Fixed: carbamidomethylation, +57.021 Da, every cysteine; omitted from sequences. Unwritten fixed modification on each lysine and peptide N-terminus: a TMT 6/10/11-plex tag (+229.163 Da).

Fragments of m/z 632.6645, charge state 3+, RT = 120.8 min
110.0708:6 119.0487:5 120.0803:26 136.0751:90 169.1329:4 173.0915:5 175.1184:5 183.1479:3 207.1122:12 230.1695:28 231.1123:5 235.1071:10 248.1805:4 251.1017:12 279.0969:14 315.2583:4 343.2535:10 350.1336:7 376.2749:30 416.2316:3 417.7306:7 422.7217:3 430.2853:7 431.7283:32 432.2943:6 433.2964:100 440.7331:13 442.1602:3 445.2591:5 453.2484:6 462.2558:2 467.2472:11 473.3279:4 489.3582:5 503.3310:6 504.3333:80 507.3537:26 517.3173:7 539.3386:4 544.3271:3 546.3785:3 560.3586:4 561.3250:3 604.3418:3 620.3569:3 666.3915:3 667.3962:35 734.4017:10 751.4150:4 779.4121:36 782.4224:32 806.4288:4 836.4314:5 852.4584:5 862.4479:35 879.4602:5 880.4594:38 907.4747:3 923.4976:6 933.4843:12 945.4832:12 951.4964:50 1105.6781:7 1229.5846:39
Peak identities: {"376.27": "y1+", "433.30": "y2+", "504.33": "y3+", "667.40": "y4+", "782.42": "y5+", "945.48": "y6+", "343.25": "b1+", "430.29": "b2+", "517.32": "b3+", "779.41": "b5+", "880.46": "b6+", "951.50": "b7+", "1229.58": "b9+", "862.45": "b6-H2O+", "933.48": "b7-H2O+", "315.26": "a1+", "751.42": "a5+", "852.46": "a6+", "923.50": "a7+", "173.09": "int. TA", "207.11": "int. AY-CO", "235.11": "int. AY", "251.10": "int. YD-CO", "279.10": "int. YD", "350.13": "int. SDF", "442.16": "int. YDY", "120.08": "imm F", "136.08": "imm Y", "230.17": "cleaved tag"}
Best hit: LSSDFTAYDYAGK (high)
PTMs: only the fixed ones; Chemical formula: C81[13C]8H132N16[15N]2O27; Calculated mass: 1894.9718 Da; Precursor error: -0.1 ppm; Matched intensity: 77%; From protein: BTB domain-containing protein (COX7A2L, A0ABI7Z372); Location: 418-430; Neutral mass: 1894.972 Da; Residues the ladder does not order: D4-F5

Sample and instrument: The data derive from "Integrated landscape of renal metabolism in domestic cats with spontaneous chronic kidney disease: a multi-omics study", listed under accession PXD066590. Taxon: Felis catus. Sample conditions: material: kidney cortex. The protease here was trypsin. Mass spectrometer used: Orbitrap Fusion Lumos.